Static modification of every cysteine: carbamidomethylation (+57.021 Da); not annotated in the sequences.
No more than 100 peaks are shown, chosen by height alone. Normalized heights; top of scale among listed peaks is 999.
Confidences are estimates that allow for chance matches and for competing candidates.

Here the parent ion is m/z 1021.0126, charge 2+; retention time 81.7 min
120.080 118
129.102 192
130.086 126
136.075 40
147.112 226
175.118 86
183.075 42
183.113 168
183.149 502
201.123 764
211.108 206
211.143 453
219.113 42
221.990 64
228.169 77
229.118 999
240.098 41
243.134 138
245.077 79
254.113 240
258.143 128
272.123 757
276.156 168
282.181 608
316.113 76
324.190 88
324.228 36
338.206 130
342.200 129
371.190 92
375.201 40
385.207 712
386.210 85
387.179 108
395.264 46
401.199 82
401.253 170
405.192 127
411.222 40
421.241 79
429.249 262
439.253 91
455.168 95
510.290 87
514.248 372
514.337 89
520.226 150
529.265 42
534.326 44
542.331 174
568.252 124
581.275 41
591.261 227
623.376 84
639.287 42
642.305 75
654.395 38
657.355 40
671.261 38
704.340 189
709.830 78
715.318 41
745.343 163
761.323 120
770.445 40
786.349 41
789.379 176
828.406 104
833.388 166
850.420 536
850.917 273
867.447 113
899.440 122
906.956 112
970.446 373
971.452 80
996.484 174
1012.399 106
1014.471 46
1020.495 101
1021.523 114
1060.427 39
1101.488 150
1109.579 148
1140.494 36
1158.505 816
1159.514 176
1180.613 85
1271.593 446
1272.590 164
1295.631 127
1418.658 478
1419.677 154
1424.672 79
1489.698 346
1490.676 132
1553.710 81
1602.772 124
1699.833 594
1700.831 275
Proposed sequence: EVLPLAFLGMHEIADEEK - 99%
Theoretical neutral mass: 2040.0238 Da | Precursor mass error: -6.4 ppm | Taxon: Mus musculus | Residues the ladder does not order: E1-V2
Assigned peaks: {"120.080": "imm. F", "129.102": "y1-H2O", "130.086": "y1-NH3", "147.112": "y1", "183.149": "internal LP-CO", "201.123": "a2", "211.108": "b2-H2O", "211.143": "internal LP", "219.113": "internal AF", "229.118": "b2", "243.134": "internal EI", "245.077": "internal DE", "258.143": "y2-H2O", "276.156": "y2", "282.181": "internal PLA", "316.113": "internal ADE", "324.190": "b3-H2O", "324.228": "internal LPL", "342.200": "b3", "395.264": "internal LPLA", "405.192": "y3", "421.241": "b4-H2O", "429.249": "internal PLAF", "439.253": "b4", "455.168": "internal GMHE", "520.226": "y4", "534.326": "b5-H2O", "542.331": "internal PLAFL", "591.261": "y5", "623.376": "b6", "704.340": "y6", "709.830": "y12++", "745.343": "y13++", "770.445": "b7", "833.388": "y7", "850.420": "y15++", "850.917": "y15++ iso1", "906.956": "y16++", "970.446": "y8", "971.452": "y8 iso1", "1101.488": "y9", "1140.494": "y10-H2O", "1158.505": "y10", "1159.514": "y10 iso1", "1271.593": "y11", "1272.590": "y11 iso1", "1418.658": "y12", "1489.698": "y13", "1602.772": "y14", "1699.833": "y15", "1700.831": "y15 iso1"}

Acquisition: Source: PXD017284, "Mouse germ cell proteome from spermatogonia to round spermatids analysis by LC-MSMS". Taxon: Mus musculus. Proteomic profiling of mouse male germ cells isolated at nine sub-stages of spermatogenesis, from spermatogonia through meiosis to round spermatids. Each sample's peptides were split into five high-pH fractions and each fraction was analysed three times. Sample details: material: male germ cells; time: round spermatids; fraction: fraction 1. Proteins were digested with trypsin. Spectra were acquired by HCD fragmentation; the instrument was Q Exactive HF.